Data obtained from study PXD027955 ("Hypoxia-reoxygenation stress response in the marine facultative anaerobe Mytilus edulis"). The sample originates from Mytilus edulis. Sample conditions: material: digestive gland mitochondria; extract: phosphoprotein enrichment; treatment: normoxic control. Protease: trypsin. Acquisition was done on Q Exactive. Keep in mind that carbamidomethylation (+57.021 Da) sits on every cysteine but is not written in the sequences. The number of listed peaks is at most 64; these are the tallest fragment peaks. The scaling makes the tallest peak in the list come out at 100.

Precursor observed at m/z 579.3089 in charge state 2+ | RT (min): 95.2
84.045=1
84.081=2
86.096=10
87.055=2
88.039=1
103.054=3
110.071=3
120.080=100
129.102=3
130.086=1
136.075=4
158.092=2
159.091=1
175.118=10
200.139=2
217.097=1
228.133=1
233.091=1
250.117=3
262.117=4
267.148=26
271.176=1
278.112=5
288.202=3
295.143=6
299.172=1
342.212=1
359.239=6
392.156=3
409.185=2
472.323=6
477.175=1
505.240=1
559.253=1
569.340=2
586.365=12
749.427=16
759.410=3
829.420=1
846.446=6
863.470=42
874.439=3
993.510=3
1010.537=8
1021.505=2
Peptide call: FFNYNLALR, probability 99%
Formula: C56H80N14O13
Calculated monoisotopic mass: 1156.6029 Da
Intensity explained: 91%
Backbone bonds with an ion: 8 of 8
From protein: NDUFA10 (MEDL_625, A0A8S3PP27)
Precursor neutral mass: 1156.603 Da
Peak annotations: 175.118: y1 +R, 288.202: y2 +L, 359.239: y3 +A, 472.323: y4 +L, 586.365: y5 +N, 749.427: y6 +Y, 863.470: y7 +N, 1010.537: y8 +F, 295.143: b2 +FF, 409.185: b3 +N, 158.092: y1-NH3, 271.176: y2-NH3, 342.212: y3-NH3, 569.340: y5-NH3, 846.446: y7-NH3, 993.510: y8-NH3, 392.156: b3-NH3, 267.148: a2, 200.139: internal NL-CO, 228.133: internal NL, 250.117: internal NY-CO, 262.117: internal FN, 278.112: internal NY, 299.172: internal NLA, 505.240: internal NYNL, 86.096: L/I immonium, 87.055: N immonium, 120.080: F immonium, 136.075: Y immonium